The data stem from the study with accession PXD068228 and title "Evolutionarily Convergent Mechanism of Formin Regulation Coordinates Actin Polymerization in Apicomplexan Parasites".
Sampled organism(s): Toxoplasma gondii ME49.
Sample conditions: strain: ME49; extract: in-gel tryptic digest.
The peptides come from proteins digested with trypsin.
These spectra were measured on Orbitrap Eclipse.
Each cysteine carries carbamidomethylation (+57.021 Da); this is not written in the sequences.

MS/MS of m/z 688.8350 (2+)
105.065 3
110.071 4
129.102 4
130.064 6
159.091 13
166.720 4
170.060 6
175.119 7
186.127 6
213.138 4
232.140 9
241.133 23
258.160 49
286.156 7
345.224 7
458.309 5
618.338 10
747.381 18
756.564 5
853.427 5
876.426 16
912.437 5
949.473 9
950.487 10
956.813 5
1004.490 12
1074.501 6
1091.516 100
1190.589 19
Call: WVSQEECLIGR
Chance of being right: 99%
Other contenders: none in contention
PTMs: only the fixed ones
Theoretical neutral mass: 1375.6554 Da
Precursor mass error: +0.0 ppm
Matched intensity: 74%
Protein: Myosin G (TGME49_314780, A0A125YV37)
Residues: 791-801
Observed mass: 1375.655 Da
Residues the ladder does not order: none
Fragment ions:
105.065 3 ?
110.071 4 ?
129.102 4 ?
130.064 6 ?
159.091 13 imm. W
166.720 4 ?
170.060 6 ?
175.119 7 y1
186.127 6 ?
213.138 4 ?
232.140 9 y2
241.133 23 ?
258.160 49 a2
286.156 7 b2
345.224 7 y3
458.309 5 y4
618.338 10 y5
747.381 18 y6
756.564 5 ?
853.427 5 ?
876.426 16 y7
912.437 5 ?
949.473 9 ?
950.487 10 ?
956.813 5 ?
1004.490 12 y8
1074.501 6 y9-NH3
1091.516 100 y9
1190.589 19 y10